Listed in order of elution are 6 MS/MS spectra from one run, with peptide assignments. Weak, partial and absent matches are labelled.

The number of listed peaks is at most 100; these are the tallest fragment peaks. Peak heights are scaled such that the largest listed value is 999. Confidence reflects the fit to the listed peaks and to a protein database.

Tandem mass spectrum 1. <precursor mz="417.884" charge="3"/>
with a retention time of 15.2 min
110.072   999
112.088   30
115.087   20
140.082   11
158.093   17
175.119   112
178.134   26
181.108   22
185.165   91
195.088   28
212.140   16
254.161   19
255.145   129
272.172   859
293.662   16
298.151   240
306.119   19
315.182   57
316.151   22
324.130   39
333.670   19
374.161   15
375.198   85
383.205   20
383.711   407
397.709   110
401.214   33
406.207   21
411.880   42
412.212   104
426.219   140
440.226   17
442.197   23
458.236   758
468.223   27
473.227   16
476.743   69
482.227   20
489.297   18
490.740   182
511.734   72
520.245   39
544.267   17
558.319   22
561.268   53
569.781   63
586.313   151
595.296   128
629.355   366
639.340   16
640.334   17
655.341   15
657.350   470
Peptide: LVRCNAHGEPR, probable, 90%
Fragment ions: y1 175.119; y2 272.172; y3 401.214; y4 458.236; y5 595.296; y5++ 298.151; y6++ 333.670; y8++ 442.197; y9++ 520.245; y10++ 569.781; b5 586.313; b5++ 293.662; b6 657.350; b7++ 397.709; b8++ 426.219; b9++ 490.740; y1-NH3 158.093; y2-H2O 254.161; y2-NH3 255.145; y3-H2O 383.205; y4-H2O 440.226; y9-NH3++ 511.734; y10-NH3++ 561.268; b6-H2O 639.340; b9-NH3++ 482.227; a2 185.165; a5 558.319; a6 629.355; precursor-H2O+++ 411.880; precursor-NH3+++ 412.212; int HG 195.088; int HGE-H2O 306.119; int HGE 324.130; int RCN 374.161; int VRCN 473.227; imm H 110.072; imm R-NH3 112.088

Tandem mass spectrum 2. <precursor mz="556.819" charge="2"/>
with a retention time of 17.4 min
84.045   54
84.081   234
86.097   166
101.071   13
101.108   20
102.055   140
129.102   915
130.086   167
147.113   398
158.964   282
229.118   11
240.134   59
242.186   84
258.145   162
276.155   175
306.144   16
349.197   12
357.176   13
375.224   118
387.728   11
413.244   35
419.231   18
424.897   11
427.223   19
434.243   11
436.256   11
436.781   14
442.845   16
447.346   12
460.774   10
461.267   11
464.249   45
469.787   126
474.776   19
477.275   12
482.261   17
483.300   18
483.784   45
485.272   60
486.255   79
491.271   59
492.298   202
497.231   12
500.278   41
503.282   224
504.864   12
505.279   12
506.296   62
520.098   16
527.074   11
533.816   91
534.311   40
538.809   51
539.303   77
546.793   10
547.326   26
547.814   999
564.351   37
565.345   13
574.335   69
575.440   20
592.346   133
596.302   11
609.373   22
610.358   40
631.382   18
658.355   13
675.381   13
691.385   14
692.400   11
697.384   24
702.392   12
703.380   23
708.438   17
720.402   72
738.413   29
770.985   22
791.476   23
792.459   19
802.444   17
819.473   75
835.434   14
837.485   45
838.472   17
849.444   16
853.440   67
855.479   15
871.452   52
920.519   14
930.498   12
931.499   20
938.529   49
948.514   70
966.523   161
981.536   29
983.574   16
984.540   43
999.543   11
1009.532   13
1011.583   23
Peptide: EE[Dehydrated]LKKQVEK, likely, 75%; E[Dehydrated]ELKKQVEK, unlikely, 10%
The peaks do not settle the modification site.
Fragment ions (top candidate): y1 147.113; y2 276.155; y3 375.224; y4 503.282; y5 631.382; y7++ 436.781; y8++ 492.298; b4 482.261; b5 610.358; b6 738.413; b7 837.485; b8 966.523; y1-H2O 129.102; y1-NH3 130.086; y2-H2O 258.145; y4-H2O 485.272; y4-NH3 486.255; y8-NH3++ 483.784; b4-H2O 464.249; b5-H2O 592.346; b6-H2O 720.402; b7-H2O 819.473; b8-H2O 948.514; a1 102.055; a8 938.529; precursor-H2O++ 547.814; int VE 229.118; int LK 242.186; int QVE 357.176; imm E-H2O 84.045; imm K-NH3 84.081; imm L/I 86.097; imm Q 101.071; imm K 101.108

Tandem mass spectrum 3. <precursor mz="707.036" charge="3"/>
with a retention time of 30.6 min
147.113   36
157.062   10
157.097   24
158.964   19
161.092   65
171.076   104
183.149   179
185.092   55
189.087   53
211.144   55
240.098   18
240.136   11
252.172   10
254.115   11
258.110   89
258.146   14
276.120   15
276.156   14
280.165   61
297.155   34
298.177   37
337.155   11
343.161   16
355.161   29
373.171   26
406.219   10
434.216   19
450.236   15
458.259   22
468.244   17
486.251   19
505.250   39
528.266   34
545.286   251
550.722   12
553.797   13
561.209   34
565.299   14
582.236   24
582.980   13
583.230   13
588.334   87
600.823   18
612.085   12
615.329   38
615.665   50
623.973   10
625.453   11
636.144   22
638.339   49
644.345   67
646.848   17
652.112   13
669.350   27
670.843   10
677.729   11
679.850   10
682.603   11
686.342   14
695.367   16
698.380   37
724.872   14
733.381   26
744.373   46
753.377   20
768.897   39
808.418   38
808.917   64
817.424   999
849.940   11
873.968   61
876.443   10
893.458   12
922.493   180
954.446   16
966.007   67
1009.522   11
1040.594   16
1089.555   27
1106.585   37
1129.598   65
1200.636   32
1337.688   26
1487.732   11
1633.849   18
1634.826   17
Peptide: TSSPIPAQHAPRPYASS[Dehydrated]LEK, possible, 55%; TSSPIPAQHAPRPYASSLE[Dehydrated]K, unlikely, 25%; TSSPIPAQHAPRPYAS[Dehydrated]SLEK, unlikely, 10%
The peaks do not settle the modification site.
Fragment ions (top candidate): y1 147.113; y2 276.156; y4 458.259; y5 545.286; y8 876.443; y10 1129.598; y10++ 565.299; y11 1200.636; y11++ 600.823; y12 1337.688; y12++ 669.350; y13++ 733.381; y14++ 768.897; y15 1633.849; y15++ 817.424; y16++ 873.968; y17+++ 615.329; y18++ 966.007; y18+++ 644.345; y19++ 1009.522; b2 189.087; b3 276.120; b4 373.171; b5 486.251; y2-H2O 258.146; y5-NH3 528.266; y13-NH3++ 724.872; y15-H2O++ 808.418; y15-NH3++ 808.917; b2-H2O 171.076; b3-H2O 258.110; b4-H2O 355.161; b5-H2O 468.244; a2 161.092; int SS[Dehydrated] 157.062; int SP-CO 157.097; int PI-CO 183.149; int SP 185.092; int PI 211.144; int SPI-H2O 280.165; int PAQ 297.155; int SPI 298.177; int PAQH 434.216; int PAQHA 505.250; y17+++ M+1 615.665

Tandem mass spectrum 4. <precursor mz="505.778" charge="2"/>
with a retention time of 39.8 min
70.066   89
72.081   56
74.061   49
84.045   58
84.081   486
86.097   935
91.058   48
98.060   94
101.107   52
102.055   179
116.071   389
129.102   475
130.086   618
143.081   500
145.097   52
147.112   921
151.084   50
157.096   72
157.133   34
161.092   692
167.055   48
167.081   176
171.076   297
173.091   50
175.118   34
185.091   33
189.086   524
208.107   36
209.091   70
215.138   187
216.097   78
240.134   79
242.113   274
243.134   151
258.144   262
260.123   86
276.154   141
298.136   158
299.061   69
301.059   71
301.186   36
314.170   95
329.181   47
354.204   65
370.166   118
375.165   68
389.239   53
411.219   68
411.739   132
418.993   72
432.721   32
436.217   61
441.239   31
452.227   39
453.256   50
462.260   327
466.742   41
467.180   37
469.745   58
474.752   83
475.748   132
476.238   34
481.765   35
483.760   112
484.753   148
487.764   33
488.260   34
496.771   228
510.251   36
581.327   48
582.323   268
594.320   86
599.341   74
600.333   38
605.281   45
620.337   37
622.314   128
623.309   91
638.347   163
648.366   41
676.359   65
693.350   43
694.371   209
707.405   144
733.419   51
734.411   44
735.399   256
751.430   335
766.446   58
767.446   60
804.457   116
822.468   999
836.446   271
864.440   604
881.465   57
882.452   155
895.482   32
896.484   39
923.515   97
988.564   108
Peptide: KEAVATLEK with a sodium ion in place of a proton (+21.982 Da); the site is not settled, probable, 90%
Fragment ions: y1 147.112; y2 298.136; y3 411.219; y8 882.452; b2 258.144; b3 329.181; b6 600.333; b8 864.440; b8++ 432.721; y1-H2O 129.102; y1-NH3 130.086; y7-H2O 735.399; b2-H2O 240.134; b6-H2O 582.323; a1 101.107; a3 301.186; a8 836.446; precursor-H2O++ 496.771; imm V 72.081; imm T 74.061; imm E-H2O 84.045; imm K-NH3 84.081; imm L/I 86.097; imm E 102.055

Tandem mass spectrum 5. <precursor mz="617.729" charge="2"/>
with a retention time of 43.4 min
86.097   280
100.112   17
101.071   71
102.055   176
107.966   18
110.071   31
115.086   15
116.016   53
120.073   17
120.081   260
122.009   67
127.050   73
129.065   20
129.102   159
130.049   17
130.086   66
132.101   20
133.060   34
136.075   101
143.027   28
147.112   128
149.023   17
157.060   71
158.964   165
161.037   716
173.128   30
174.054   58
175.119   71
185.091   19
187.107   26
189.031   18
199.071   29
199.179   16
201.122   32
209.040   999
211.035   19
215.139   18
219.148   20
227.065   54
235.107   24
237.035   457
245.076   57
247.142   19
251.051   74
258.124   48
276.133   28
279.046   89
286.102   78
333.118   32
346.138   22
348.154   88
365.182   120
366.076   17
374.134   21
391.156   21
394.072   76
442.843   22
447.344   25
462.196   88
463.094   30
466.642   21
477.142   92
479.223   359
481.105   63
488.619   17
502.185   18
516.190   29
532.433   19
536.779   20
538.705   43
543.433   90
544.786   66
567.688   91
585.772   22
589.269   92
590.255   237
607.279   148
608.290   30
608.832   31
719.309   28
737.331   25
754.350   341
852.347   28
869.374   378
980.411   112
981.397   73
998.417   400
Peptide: SC[+45.9877]EDFQNW[+31.9898]K, possible, 40%
Fragment ions: y1 147.112; y2 365.182; y3 479.223; y4 607.279; y5 754.350; y6 869.374; y7 998.417; b2 237.035; b3 366.076; b4 481.105; y1-H2O 129.102; y1-NH3 130.086; y2-NH3 348.154; y3-NH3 462.196; y4-H2O 589.269; y4-NH3 590.255; y6-NH3 852.347; y7-H2O 980.411; y7-NH3 981.397; b4-H2O 463.094; a2 209.040; int ED-H2O 227.065; int ED 245.076; int C[+45.9877]E-CO 251.051; int FQ 276.133; int C[+45.9877]E 279.046; int NW[+31.9898] 333.118; int C[+45.9877]ED 394.072; imm Q 101.071; imm E 102.055; imm F 120.081

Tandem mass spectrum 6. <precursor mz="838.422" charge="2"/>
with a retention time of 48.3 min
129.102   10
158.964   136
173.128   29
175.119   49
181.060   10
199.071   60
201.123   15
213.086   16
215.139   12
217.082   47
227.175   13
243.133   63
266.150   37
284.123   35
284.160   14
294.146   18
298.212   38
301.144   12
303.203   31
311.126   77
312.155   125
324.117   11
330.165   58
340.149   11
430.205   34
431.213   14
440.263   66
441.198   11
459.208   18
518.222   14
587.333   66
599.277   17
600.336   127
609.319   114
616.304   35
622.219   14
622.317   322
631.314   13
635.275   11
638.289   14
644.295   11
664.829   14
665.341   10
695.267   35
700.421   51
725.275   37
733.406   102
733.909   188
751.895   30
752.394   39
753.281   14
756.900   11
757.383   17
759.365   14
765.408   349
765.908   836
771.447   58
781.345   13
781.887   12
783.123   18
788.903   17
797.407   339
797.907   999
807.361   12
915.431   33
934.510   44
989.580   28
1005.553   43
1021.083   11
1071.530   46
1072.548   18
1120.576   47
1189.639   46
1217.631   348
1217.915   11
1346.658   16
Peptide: ESLEPDAYALFHK[Formyl]K, probable, 85%
Fragment ions: y2 303.203; y3 440.263; y4 587.333; y5 700.421; y6 771.447; y7 934.510; y8 1005.553; y9 1120.576; y10 1217.631; y10++ 609.319; y11 1346.658; b2 217.082; b3 330.165; b4 459.208; y1-H2O 129.102; y11-H2O++ 664.829; b2-H2O 199.071; b3-H2O 312.155; b4-H2O 441.198; a4 431.213; int PDA 284.123; int PDAYA 518.222

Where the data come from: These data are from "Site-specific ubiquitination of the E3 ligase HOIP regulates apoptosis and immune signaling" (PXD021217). Material from Homo sapiens was analysed. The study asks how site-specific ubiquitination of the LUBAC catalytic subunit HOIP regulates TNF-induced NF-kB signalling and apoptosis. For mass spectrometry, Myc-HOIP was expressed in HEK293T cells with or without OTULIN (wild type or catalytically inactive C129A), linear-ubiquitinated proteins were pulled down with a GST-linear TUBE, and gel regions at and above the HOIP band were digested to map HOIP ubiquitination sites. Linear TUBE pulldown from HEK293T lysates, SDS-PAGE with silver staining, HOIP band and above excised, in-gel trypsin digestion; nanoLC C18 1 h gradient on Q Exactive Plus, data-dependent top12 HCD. Sample details: strain: HEK293T; material: cells; extract: GST-linear TUBE pulldown, in-gel tryptic digest. For digestion, trypsin was used. MS/MS fragmentation: HCD.